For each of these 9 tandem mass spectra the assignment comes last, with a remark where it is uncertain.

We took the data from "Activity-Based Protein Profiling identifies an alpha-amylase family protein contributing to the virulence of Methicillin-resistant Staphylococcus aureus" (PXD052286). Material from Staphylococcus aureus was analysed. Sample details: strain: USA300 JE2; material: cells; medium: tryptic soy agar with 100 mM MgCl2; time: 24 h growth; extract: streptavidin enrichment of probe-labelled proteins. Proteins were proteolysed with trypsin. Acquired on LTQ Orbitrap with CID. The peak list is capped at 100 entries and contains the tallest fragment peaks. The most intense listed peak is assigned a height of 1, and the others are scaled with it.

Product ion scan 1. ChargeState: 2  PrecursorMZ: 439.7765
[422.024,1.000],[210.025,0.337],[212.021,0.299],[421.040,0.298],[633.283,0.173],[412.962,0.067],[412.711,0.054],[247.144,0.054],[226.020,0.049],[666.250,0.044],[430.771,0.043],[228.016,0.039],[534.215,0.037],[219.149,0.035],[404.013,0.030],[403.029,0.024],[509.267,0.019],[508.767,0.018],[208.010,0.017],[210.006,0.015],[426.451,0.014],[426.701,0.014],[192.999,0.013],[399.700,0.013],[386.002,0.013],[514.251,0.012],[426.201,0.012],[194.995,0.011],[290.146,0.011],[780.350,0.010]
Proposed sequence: GHTLLIPK (60%)
Measured neutral mass: 877.538 Da
Peak identities:
430.771	parent-H2O++

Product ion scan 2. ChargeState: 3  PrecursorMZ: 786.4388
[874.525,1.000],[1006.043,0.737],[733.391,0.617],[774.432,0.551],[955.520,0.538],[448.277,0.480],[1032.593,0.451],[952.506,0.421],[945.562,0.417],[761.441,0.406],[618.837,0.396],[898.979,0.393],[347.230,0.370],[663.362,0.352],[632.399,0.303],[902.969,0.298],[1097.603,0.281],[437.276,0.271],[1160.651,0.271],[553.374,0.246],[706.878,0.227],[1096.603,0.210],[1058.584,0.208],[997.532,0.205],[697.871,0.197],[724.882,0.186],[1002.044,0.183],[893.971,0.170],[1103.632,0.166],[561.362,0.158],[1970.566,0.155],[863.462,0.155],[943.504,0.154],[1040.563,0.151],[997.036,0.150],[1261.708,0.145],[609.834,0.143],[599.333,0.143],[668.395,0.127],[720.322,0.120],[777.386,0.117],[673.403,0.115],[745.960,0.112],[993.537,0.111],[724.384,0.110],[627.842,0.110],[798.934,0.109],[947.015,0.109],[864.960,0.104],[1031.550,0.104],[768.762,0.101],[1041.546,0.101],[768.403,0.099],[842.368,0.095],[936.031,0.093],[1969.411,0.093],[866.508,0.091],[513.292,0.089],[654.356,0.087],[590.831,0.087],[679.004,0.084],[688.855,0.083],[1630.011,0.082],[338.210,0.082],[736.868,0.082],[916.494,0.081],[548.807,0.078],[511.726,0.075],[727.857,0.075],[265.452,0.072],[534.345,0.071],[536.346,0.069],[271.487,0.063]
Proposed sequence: QIIVVDPM[Oxidation]LATGASAIEAITSLK (99%)
Modified residues: oxidation on M8
Measured neutral mass: 2356.295 Da
Peak identities:
347.230	y_3
448.277	y_4
561.362	y_5
632.399	y_6
761.441	y_7
874.525	y_8
945.562	y_9
1032.593	y_10
1103.632	y_11
1160.651	y_12
1261.708	y_13
902.969	y_18++
952.506	y_19++
1002.044	y_20++
1058.584	y_21++
553.374	b_5
668.395	b_6
1096.603	b_10
893.971	y_18-H2O++
943.504	y_19-H2O++
993.537	y_20-NH3++
338.210	b_3-NH3
437.276	b_4-NH3
536.346	b_5-NH3
1097.603	b_10 isotope

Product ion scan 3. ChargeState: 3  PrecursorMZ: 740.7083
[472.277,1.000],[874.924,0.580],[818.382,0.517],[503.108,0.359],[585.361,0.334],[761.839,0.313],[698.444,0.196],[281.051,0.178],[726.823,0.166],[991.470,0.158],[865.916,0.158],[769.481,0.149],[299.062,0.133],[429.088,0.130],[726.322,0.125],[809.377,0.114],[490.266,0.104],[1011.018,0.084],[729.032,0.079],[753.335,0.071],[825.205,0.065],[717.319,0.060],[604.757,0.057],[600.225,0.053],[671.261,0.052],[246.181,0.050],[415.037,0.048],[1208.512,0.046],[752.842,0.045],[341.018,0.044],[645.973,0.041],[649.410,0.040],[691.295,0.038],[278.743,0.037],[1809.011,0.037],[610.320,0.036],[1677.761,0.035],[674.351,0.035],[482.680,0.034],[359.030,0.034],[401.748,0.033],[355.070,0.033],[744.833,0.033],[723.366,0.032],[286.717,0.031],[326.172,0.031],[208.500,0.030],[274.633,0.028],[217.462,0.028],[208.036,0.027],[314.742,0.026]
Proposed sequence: EASSNEAFLEEMIALLPEVK (90%)
Modified residues: none
Measured neutral mass: 2219.103 Da
Peak identities:
246.181	y_2
472.277	y_4
585.361	y_5
698.444	y_6
769.481	y_7
600.225	b_6-H2O
671.261	b_7-H2O
326.172	int PEV

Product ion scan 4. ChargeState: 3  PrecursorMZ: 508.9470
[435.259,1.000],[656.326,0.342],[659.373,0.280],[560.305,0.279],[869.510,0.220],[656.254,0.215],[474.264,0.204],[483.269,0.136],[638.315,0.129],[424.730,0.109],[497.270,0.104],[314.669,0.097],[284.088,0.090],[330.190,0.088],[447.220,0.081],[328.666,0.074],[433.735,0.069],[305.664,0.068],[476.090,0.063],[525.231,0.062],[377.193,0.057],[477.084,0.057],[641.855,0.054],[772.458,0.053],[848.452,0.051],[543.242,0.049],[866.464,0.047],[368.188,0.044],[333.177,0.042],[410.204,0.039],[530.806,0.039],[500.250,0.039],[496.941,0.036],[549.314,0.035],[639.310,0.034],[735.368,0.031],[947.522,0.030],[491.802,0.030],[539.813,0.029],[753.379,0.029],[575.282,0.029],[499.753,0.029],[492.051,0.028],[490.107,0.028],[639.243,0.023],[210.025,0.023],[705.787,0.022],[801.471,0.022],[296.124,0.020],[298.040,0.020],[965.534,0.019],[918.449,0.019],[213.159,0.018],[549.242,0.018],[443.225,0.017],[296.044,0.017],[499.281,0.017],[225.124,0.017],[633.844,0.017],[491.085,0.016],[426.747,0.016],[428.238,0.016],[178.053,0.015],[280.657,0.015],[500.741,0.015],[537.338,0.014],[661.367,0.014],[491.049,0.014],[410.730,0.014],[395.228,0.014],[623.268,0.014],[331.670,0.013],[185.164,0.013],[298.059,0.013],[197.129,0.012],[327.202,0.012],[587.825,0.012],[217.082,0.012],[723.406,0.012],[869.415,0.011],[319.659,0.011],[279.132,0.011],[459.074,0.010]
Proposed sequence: ELGQDIPLVINGEK (99%)
Modified residues: none
Measured neutral mass: 1523.819 Da
Peak identities:
333.177	y_3
447.220	y_4
560.305	y_5
280.657	y_5++
659.373	y_6
330.190	y_6++
772.458	y_7
869.510	y_8
435.259	y_8++
491.802	y_9++
549.314	y_10++
641.855	y_12++
428.238	y_12+++
543.242	b_5
656.326	b_6
753.379	b_7
866.464	b_8
965.534	b_9
426.747	y_8-NH3++
225.124	b_2-H2O
410.204	b_4-H2O
525.231	b_5-H2O
638.315	b_6-H2O
735.368	b_7-H2O
848.452	b_8-H2O
947.522	b_9-H2O
185.164	int LV-CO
213.159	int LV
327.202	int VIN
537.338	int PLVIN

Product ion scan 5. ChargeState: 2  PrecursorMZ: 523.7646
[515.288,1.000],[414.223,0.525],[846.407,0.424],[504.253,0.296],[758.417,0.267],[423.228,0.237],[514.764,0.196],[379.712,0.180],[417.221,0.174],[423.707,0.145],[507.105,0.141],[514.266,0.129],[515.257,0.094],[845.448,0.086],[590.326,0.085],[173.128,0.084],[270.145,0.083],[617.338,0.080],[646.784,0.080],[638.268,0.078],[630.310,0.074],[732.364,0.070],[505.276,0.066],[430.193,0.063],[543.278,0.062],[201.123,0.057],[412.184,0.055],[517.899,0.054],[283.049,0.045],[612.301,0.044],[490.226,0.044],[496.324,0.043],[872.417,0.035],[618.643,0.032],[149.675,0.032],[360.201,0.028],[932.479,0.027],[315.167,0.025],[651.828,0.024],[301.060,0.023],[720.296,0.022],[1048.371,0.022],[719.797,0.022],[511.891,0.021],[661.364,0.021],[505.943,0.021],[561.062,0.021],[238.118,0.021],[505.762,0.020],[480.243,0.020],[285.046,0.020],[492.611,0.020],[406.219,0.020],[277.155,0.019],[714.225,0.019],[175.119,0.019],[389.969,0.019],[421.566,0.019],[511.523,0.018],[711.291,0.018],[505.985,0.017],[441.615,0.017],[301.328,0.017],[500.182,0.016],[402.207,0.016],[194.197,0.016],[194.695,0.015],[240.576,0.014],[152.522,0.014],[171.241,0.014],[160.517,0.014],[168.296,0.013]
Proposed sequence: SINDLSGGQR (99%)
Modified residues: none
Measured neutral mass: 1045.515 Da
Peak identities:
175.119	y_1
360.201	y_3
417.221	y_4
504.253	y_5
617.338	y_6
732.364	y_7
846.407	y_8
423.707	y_8++
201.123	b_2
315.167	b_3
430.193	b_4
543.278	b_5
630.310	b_6
872.417	b_9
412.184	b_4-H2O
612.301	b_6-H2O
173.128	a_2
514.764	parent-H2O++
515.257	parent-NH3++

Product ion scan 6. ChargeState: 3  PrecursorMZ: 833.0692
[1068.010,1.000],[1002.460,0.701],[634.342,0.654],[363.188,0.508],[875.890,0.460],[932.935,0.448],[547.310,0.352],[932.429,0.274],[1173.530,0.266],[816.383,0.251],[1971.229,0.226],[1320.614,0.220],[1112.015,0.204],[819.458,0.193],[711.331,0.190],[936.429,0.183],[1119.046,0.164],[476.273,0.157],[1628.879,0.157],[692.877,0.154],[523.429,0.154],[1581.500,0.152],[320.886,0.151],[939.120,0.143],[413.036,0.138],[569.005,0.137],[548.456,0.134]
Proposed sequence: MLELDDVDLEFTEEALSAISEK (90%)
Modified residues: none
Measured neutral mass: 2496.186 Da
Peak identities:
363.188	y_3
476.273	y_4
547.310	y_5
634.342	y_6
816.383	b_7
1173.530	b_10
1320.614	b_11

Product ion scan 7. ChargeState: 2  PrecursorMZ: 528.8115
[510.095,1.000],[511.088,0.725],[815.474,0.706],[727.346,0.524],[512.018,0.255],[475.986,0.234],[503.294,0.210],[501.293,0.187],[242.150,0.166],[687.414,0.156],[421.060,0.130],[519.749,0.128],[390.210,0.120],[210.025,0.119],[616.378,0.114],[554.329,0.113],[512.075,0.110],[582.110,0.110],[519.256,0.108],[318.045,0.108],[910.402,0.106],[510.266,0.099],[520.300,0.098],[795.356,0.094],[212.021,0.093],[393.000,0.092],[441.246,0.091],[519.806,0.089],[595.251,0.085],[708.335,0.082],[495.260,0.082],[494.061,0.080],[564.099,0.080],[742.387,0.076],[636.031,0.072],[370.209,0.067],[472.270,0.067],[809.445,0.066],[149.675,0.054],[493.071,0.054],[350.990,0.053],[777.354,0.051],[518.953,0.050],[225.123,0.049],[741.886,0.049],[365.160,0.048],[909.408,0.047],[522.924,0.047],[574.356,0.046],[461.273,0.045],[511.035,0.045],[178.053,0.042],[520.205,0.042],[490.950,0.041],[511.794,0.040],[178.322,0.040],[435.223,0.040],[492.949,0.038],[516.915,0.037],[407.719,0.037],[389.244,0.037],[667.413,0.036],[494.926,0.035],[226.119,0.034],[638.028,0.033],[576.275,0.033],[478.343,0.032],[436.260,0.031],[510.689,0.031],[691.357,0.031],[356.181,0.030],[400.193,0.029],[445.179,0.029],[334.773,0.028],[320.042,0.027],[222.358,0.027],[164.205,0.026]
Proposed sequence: IQQAILNTR (99%)
Modified residues: none
Measured neutral mass: 1055.608 Da
Peak identities:
390.210	y_3
503.294	y_4
616.378	y_5
687.414	y_6
815.474	y_7
472.270	y_8++
242.150	b_2
370.209	b_3
441.246	b_4
554.329	b_5
667.413	b_6
225.123	b_2-NH3
519.806	parent-H2O++
520.300	parent-NH3++

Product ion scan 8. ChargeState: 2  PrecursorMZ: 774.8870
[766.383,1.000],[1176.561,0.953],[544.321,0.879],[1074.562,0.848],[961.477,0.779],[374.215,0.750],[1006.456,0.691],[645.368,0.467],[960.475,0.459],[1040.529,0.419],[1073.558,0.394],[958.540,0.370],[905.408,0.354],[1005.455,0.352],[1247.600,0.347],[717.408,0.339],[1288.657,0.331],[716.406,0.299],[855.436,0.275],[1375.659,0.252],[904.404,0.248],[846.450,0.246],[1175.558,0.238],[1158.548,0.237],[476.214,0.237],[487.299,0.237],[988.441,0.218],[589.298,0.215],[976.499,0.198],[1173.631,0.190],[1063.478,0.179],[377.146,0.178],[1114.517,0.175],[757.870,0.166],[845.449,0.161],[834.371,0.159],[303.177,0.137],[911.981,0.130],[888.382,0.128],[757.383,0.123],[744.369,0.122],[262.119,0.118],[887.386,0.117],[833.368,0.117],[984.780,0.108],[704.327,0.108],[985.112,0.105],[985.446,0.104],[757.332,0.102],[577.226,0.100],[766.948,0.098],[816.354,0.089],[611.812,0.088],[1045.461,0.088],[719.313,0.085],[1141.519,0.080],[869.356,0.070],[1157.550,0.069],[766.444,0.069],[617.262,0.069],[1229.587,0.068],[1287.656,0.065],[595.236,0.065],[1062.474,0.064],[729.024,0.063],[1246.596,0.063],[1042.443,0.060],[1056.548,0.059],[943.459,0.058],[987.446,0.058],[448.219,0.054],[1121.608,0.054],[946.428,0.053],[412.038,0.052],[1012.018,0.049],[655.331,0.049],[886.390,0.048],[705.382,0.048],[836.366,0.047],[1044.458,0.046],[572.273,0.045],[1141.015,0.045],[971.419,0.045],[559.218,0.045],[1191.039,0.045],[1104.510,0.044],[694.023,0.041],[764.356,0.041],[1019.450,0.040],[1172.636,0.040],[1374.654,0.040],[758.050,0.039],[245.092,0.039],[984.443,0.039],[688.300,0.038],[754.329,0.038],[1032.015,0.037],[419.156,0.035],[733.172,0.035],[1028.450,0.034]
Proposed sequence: NFDVLDEATGLAQR (99%)
Modified residues: none
Measured neutral mass: 1547.759 Da
Peak identities:
303.177	y_2
374.215	y_3
487.299	y_4
544.321	y_5
645.368	y_6
716.406	y_7
845.449	y_8
960.475	y_9
1073.558	y_10
1172.636	y_11
1287.656	y_12
262.119	b_2
377.146	b_3
476.214	b_4
589.298	b_5
704.327	b_6
833.368	b_7
904.404	b_8
1005.455	b_9
1062.474	b_10
1175.558	b_11
1246.596	b_12
1374.654	b_13
245.092	b_2-NH3
572.273	b_5-NH3
886.390	b_8-H2O
887.386	b_8-NH3
987.446	b_9-H2O
1044.458	b_10-H2O
1157.550	b_11-H2O
448.219	a_4
888.382	b_8-NH3 isotope

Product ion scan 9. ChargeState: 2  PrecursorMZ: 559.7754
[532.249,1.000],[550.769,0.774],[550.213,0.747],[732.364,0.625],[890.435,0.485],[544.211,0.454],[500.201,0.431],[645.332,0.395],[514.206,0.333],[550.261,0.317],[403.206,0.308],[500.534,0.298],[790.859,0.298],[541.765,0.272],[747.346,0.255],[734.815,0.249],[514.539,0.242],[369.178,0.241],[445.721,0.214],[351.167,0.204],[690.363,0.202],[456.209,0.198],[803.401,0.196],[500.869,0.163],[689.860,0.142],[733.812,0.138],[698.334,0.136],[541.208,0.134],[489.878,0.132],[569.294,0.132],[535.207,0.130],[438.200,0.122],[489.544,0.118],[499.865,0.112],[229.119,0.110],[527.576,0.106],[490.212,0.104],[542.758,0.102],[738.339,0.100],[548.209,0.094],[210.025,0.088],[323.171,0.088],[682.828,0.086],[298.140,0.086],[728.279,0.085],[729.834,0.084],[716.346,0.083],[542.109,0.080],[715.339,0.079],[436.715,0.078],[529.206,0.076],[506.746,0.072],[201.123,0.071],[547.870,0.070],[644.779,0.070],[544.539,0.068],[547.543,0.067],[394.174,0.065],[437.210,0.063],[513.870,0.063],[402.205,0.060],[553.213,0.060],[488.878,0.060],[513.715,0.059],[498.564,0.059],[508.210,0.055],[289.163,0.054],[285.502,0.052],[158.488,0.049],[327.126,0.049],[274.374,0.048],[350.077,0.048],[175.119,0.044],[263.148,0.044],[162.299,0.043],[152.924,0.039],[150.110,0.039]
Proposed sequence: EVSASIENNR (99%)
Modified residues: none
Measured neutral mass: 1117.536 Da
Peak identities:
175.119	y_1
289.163	y_2
403.206	y_3
532.249	y_4
645.332	y_5
323.171	y_5++
732.364	y_6
803.401	y_7
402.205	y_7++
890.435	y_8
445.721	y_8++
229.119	b_2
716.346	b_7
715.339	y_6-NH3
436.715	y_8-H2O++
437.210	y_8-NH3++
298.140	b_3-H2O
369.178	b_4-H2O
456.209	b_5-H2O
569.294	b_6-H2O
698.334	b_7-H2O
201.123	a_2
550.769	parent-H2O++